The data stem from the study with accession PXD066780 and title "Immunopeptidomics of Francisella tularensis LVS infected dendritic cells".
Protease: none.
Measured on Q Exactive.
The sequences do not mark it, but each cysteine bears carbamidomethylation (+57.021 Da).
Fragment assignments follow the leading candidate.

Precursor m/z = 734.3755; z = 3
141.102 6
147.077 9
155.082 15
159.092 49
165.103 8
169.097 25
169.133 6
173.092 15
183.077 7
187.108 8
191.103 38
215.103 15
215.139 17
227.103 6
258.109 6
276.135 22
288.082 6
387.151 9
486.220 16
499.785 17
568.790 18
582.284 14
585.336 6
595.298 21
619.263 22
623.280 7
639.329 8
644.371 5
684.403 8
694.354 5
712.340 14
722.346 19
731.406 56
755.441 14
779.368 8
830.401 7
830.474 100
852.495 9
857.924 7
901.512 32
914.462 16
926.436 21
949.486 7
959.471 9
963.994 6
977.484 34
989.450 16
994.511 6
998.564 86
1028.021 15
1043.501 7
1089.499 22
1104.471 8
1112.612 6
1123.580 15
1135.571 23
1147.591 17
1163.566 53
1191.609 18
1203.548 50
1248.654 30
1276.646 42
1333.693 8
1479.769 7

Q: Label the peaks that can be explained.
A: 147.077: y2 +AG | 644.371: y6 | 731.406: y7 +S | 830.474: y8 +V | 901.512: y9 +A | 998.564: y10 +P | 499.785: y10 2+ | 1112.612: y11 +N | 1479.769: y14 +GFY | 215.103: b2 +VD | 387.151: b4 +GD | 486.220: b5 +V | 722.346: b7 +VH | 779.368: b8 +G | 926.436: b9 +F | 1089.499: b10 +Y | 1203.548: b11 +N | 1028.021: b19 2+ | 258.109: y3-H2O | 187.108: a2 | 694.354: a7 | 141.102: PA-CO internal | 169.097: PA internal | 288.082: DGD internal

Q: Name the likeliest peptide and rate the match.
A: VDGDVVHGFYNPAVSRIVEAG, probability 99%

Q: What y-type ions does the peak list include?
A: y2, y6, y7, y8, y9, y10, y11 and y14.

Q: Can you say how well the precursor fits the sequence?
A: Compared with the calculated m/z (734.3710), the error amounts to +6.1 ppm.

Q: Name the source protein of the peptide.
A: Calcium-transporting ATPase type 2C member 1 (Atp2c1, Q80XR2, Mus musculus), residues 387 to 407.

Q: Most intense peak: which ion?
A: Ion y8 is the peak at m/z 830.474: the last 8 residues (VSRIVEAG), charge 1+.